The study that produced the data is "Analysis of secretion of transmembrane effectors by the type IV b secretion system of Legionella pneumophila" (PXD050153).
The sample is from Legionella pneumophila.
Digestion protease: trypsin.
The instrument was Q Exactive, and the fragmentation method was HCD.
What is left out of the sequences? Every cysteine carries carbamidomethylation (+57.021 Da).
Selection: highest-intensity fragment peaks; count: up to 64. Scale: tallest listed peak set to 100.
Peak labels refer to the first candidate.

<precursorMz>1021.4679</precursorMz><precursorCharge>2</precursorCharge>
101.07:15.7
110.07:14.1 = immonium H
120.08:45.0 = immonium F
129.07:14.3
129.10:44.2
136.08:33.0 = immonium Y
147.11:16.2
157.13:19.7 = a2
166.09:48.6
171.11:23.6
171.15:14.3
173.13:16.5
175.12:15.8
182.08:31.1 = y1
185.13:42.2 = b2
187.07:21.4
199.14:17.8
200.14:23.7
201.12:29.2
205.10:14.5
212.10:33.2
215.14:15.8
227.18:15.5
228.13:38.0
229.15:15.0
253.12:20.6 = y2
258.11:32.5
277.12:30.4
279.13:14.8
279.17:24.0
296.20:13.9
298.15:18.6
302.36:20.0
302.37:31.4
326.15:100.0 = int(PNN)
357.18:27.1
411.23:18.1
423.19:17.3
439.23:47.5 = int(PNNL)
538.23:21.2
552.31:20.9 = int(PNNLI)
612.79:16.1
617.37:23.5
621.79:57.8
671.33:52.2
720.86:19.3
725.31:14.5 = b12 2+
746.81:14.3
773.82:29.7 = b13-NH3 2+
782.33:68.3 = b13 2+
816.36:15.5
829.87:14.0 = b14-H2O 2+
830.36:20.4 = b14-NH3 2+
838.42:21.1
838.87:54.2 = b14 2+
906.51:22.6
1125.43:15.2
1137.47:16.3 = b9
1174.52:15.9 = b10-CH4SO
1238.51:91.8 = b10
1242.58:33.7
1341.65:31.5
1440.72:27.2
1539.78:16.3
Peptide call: LAM[Oxidation]ENYDHFTPNNLIAY (confidence 0.98)
Precursor mass error: -1.9 ppm
Explained intensity: 40%
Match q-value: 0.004
Measured neutral mass: 2040.921 Da
Residues whose order the peaks leave open: L1-A2, M3-F9, P11-N12